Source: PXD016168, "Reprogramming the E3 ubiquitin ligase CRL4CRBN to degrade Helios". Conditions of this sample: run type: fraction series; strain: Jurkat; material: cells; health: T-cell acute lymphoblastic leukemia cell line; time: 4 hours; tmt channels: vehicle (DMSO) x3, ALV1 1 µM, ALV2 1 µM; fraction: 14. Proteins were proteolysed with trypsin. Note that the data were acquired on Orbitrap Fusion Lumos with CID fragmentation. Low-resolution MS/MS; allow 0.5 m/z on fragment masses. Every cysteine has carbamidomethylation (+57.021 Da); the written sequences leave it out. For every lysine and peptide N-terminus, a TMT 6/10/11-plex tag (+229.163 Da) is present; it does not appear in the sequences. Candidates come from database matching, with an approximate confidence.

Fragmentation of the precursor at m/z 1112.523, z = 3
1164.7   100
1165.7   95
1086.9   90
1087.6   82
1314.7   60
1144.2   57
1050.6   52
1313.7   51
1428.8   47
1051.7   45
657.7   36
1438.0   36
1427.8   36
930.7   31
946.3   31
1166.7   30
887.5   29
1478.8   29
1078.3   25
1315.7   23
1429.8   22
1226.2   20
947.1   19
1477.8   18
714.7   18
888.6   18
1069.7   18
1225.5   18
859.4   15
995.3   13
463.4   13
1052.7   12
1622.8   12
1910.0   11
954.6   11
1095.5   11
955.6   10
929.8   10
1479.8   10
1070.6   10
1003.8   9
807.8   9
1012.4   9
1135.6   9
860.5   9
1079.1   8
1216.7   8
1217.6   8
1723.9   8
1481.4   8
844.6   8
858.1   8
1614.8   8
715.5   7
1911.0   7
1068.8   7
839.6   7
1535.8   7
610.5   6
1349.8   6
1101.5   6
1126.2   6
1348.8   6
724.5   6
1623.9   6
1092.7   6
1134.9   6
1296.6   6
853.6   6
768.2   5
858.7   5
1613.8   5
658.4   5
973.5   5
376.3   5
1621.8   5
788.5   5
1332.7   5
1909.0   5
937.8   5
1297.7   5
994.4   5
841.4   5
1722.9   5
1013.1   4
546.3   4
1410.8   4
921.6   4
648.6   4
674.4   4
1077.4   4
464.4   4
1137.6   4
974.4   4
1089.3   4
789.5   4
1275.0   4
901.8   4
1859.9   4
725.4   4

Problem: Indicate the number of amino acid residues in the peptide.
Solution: The peptide is 25 residues long.

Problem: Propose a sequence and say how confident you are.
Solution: TSQQNVYNPSEGSTWNPFDDDNFSK
Conf.: near certain

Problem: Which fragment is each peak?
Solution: 376.3 y1, 463.4 y2, 610.5 y3, 724.5 y4, 839.6 y5, 954.6 y6, 1069.7 y7, 1216.7 y8, 1313.7 y9, 657.7 y9²⁺, 1427.8 y10, 714.7 y10²⁺, 1613.8 y11, 807.8 y11²⁺, 858.1 y12²⁺, 929.8 y14²⁺, 1086.9 y17²⁺, 1225.5 y19²⁺, 546.3 b3, 674.4 b4, 788.5 b5, 887.5 b6, 1050.6 b7, 1164.7 b8, 1348.8 b10, 1477.8 b11, 1621.8 b13, 1722.9 b14, 1909.0 b15, 1012.4 b16²⁺, 1410.8 y10-NH3, 946.3 b15-H2O²⁺, 464.4 y2 13C, 888.6 b6 13C, 1070.6 y7 13C, 1349.8 b10 13C

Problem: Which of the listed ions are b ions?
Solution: b3, b4, b5, b6, b7, b8, b10, b11, b13, b14, b15 and b16.

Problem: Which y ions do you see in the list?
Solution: y1, y2, y3, y4, y5, y6, y7, y8, y9, y10, y11, y12, y14, y17 and y19.

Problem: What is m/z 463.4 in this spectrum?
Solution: The annotation at m/z 463.4 is y2, which stands for the last 2 residues (SK), charge 1+.

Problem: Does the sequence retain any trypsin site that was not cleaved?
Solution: None.